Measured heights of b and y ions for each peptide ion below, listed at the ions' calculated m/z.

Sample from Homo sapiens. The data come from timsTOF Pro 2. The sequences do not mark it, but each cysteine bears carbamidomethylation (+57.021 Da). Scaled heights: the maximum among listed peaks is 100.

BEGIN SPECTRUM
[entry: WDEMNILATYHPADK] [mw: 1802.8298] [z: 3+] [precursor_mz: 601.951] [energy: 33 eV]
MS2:
333.177  59 [y3]
430.230  100 [y4]
431.156  11 [b3]
567.289  57 [y5]
621.828  81 [y11^2]
789.324  57 [b6]
831.400  14 [y7]
902.408  78 [b7]
902.437  44 [y8]
1015.521  38 [y9]
1128.605  52 [y10]
END SPECTRUM

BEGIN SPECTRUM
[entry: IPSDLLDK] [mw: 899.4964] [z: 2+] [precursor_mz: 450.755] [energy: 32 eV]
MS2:
262.140  24 [y2]
375.224  100 [y3]
413.203  65 [b4]
488.308  46 [y4]
526.287  42 [b5]
603.335  46 [y5]
690.367  50 [y6]
787.420  100 [y7]
END SPECTRUM

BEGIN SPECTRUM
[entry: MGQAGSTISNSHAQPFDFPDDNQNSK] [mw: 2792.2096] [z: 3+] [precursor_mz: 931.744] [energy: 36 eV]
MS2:
317.128  28 [b3]
388.165  50 [b4]
532.218  37 [b6]
532.736  100 [y9^2]
590.289  41 [y5]
633.266  46 [b7]
685.810  33 [b14^2]
712.310  55 [y12^2]
746.350  7 [b8]
811.858  62 [y14^2]
917.396  55 [y8]
1024.441  44 [y18^2]
1175.023  30 [y21^2]
1179.491  19 [y10]
1203.533  7 [y22^2]
1239.052  63 [y23^2]
1326.560  35 [y11]
1370.612  15 [b14]
END SPECTRUM

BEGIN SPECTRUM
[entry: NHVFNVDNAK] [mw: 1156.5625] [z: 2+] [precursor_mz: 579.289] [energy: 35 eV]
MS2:
218.150  100 [y2]
252.109  60 [b2]
351.178  22 [b3]
447.220  34 [y4]
546.288  63 [y5]
612.289  64 [b5]
660.331  26 [y6]
711.357  49 [b6]
807.400  26 [y7]
826.384  84 [b7]
906.468  51 [y8]
1011.464  11 [b9]
END SPECTRUM

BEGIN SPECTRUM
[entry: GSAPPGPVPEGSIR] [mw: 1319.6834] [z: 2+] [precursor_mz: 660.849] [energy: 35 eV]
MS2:
216.098  50 [b3]
313.151  39 [b4]
432.257  18 [y4]
561.299  51 [y5]
564.278  63 [b7]
658.352  100 [y6]
663.346  42 [b8]
757.420  61 [y7]
854.473  17 [y8]
911.495  23 [y9]
1008.547  59 [y10]
1105.600  23 [y11]
1176.637  38 [y12]
END SPECTRUM

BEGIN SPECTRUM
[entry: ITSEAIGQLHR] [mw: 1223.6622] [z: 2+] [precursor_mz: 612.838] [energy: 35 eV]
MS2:
425.262  52 [y3]
431.214  54 [b4]
553.320  50 [y4]
610.342  55 [y5]
723.426  74 [y6]
794.463  100 [y7]
923.506  71 [y8]
1010.538  61 [y9]
1111.585  20 [y10]
END SPECTRUM

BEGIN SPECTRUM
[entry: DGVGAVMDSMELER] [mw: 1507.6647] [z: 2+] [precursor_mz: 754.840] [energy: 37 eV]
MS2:
272.124  21 [b3]
304.162  33 [y2]
329.146  55 [b4]
400.183  100 [b5]
417.246  13 [y3]
499.251  41 [b6]
546.288  36 [y4]
630.292  28 [b7]
764.361  58 [y6]
832.351  5 [b9]
879.388  55 [y7]
1010.428  18 [y8]
1092.434  20 [b11]
1109.497  38 [y9]
1180.534  6 [y10]
1237.555  24 [y11]
END SPECTRUM

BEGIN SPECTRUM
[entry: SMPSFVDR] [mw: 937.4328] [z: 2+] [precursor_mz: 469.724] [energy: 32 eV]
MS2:
219.080  70 [b2]
316.133  100 [b3]
550.233  75 [b5]
623.315  97 [y5]
764.328  65 [b7]
851.408  73 [y7]
END SPECTRUM

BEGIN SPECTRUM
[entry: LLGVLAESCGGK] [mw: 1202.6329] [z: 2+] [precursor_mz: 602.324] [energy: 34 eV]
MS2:
284.197  72 [b3]
496.349  33 [b5]
508.218  35 [y5]
637.261  100 [y6]
696.429  23 [b7]
708.298  74 [y7]
821.382  13 [y8]
920.451  36 [y9]
943.492  6 [b9]
977.472  37 [y10]
1090.556  31 [y11]
END SPECTRUM

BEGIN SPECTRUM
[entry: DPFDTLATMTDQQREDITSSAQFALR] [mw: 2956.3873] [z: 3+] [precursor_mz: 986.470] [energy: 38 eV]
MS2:
506.309  50 [y4]
576.230  70 [b5]
689.314  42 [b6]
747.389  78 [y13^2]
760.351  41 [b7]
861.399  61 [b8]
875.448  42 [y15^2]
932.905  77 [b16^2]
980.516  32 [y9]
983.485  49 [y17^2]
989.447  72 [b17^2]
1049.005  62 [y18^2]
1083.486  65 [b19^2]
1093.487  50 [b10]
1099.529  100 [y19^2]
1135.047  29 [y20^2]
1191.590  43 [y21^2]
1242.113  48 [y22^2]
1299.627  37 [y23^2]
END SPECTRUM

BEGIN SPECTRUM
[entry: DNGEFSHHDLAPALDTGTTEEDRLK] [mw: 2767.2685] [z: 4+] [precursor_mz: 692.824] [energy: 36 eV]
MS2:
287.099  53 [b3]
416.141  5 [b4]
416.298  33 [y3]
496.256  42 [y8^2]
520.197  100 [b9^2]
531.325  40 [y4]
563.210  11 [b5]
575.291  31 [y10^2]
576.739  65 [b10^2]
612.257  47 [b11^2]
632.804  65 [y11^2]
660.367  27 [y5]
660.784  19 [b12^2]
689.346  36 [y12^2]
696.302  51 [b13^2]
724.865  29 [y13^2]
773.391  66 [y14^2]
787.301  13 [b7]
789.410  12 [y6]
808.910  29 [y15^2]
810.358  35 [b15^2]
860.882  25 [b16^2]
890.458  58 [y7]
924.359  16 [b8]
991.495  39 [y18^2]
991.505  41 [y8]
1039.386  18 [b9]
1048.527  49 [y9]
1119.483  25 [b21^2]
1149.575  28 [y10]
1152.470  24 [b10]
1223.508  11 [b11]
1264.602  17 [y11]
END SPECTRUM